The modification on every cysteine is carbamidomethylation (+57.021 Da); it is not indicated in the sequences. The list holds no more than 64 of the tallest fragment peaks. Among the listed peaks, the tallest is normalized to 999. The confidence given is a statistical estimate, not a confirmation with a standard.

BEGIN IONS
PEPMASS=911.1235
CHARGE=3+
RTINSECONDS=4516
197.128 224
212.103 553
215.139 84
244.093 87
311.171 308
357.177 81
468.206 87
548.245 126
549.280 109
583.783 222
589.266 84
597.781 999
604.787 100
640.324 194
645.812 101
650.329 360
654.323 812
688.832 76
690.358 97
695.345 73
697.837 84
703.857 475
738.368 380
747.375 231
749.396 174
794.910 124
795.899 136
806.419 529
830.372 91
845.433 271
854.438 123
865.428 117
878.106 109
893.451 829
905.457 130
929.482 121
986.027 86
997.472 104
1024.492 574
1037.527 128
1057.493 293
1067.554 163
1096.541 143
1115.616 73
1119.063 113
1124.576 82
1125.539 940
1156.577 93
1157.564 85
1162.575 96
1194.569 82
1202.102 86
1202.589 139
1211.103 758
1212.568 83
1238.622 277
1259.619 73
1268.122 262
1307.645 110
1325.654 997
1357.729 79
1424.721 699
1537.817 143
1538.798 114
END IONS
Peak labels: 549.280 y4 | 650.329 y5 | 749.396 y6 | 806.419 y7 | 893.451 y8 | 1024.492 y9 | 1125.539 y10 | 1238.622 y11 | 1325.654 y12 | 1424.721 y13 | 1537.817 y14 | 1037.527 y19^2 | 1119.063 y20^2 | 1162.575 y21^2 | 1211.103 y22^2 | 1268.122 y23^2 | 878.106 y24^3 | 197.128 b2 | 311.171 b3 | 830.372 b8 | 1057.493 b10 | 597.781 b11^2 | 1307.645 b12 | 654.323 b12^2 | 703.857 b13^2 | 747.375 b14^2 | 854.438 b16^2 | 1202.102 y22-18^2 | 1202.589 y22-17^2 | 1259.619 y23-17^2 | 589.266 b11-17^2 | 645.812 b12-17^2 | 695.345 b13-17^2 | 738.368 b14-18^2 | 794.910 b15-18^2 | 845.433 b16-18^2 | 905.457 precursor-17^3 | 212.103 internal PN | 215.139 internal LT
Interpretation: VPNPSYGDLNHLVSLTMSGVTTCLR
ID confidence: 99%
Competing matches: none
Mods: only the fixed ones
Formula: C117H191N33O38S2
Explained intensity: 83%
Bonds covered: 19 of 24
Source protein: Tubulin beta chain (PSYICH_LOCUS1888, A0A9P0CLF2)
Protein positions: 223-247

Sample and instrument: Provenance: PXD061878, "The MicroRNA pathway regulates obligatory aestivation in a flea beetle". The origin of the sample is Psylliodes chrysocephalus. Enzyme used for proteolysis: trypsin. These are HCD spectra acquired on Q Exactive.